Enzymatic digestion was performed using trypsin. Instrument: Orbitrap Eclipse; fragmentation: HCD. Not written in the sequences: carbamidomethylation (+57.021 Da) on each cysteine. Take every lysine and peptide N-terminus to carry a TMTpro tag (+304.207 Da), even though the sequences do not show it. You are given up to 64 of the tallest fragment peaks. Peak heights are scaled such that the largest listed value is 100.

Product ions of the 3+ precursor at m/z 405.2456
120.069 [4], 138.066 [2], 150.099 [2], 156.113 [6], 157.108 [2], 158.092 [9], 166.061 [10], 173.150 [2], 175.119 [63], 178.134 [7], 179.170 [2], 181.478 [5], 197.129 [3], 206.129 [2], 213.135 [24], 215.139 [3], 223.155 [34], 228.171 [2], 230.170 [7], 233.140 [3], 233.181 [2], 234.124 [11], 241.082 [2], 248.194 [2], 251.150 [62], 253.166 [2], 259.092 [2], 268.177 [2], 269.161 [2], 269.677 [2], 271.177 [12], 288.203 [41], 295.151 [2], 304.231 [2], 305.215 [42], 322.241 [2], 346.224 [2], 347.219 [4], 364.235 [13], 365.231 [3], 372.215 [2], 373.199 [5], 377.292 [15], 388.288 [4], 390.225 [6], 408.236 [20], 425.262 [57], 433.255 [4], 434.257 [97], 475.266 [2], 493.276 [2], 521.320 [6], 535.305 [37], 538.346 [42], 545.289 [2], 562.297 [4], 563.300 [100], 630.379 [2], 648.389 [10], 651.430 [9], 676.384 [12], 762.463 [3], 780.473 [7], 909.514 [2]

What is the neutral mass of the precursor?
1212.715 Da, where the mass equals 3 times (m/z − 1.00728).

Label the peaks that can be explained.
y1 175.119 | y2 288.203 | y3 425.262 | y3^2 213.135 | y4 538.346 | y4^2 269.677 | y5 651.430 | y6 780.473 | b1 434.257 | b2 563.300 | b3 676.384 | y1-H2O 157.108 | y1-NH3 158.092 | y2-NH3 271.177 | y3-NH3 408.236 | y4-NH3 521.320 | y6-H2O 762.463 | b2-H2O 545.289 | a2 535.305 | a3 648.389 | internal LH-CO 223.155 | internal LH 251.150 | internal ILH 364.235 | internal EILH 493.276 | intact tag 305.215

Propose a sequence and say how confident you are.
  EEILHLR 99%

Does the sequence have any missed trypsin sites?
No missed sites.

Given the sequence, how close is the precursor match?
Expected m/z 405.2456; deviation -0.1 ppm.